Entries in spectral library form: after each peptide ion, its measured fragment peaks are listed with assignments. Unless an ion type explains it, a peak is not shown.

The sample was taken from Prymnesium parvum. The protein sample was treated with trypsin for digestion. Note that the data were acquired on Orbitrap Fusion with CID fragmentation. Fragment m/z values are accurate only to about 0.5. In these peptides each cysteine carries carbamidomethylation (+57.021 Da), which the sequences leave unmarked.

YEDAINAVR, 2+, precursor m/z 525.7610
175.14	7	y1
265.15	39	a2
274.21	10	y2
293.13	55	b2
345.28	8	y3
408.15	19	b3
409.10	2	b3 iso1
451.17	3	a4
459.28	47	y4
479.21	17	b4
480.11	4	b4 iso1
516.77	9	prec-H2O++
564.32	5	a5
572.40	26	y5
573.36	8	y5 iso1
592.26	18	b5
643.40	14	y6
644.38	5	y6 iso1
706.29	4	b6
758.51	100	y7
759.44	34	y7 iso1
777.36	4	b7
778.35	2	b7 iso1
876.40	7	b8
877.44	2	b8 iso1
887.50	5	y8
888.41	1	y8 iso1
Probability correct: 0.99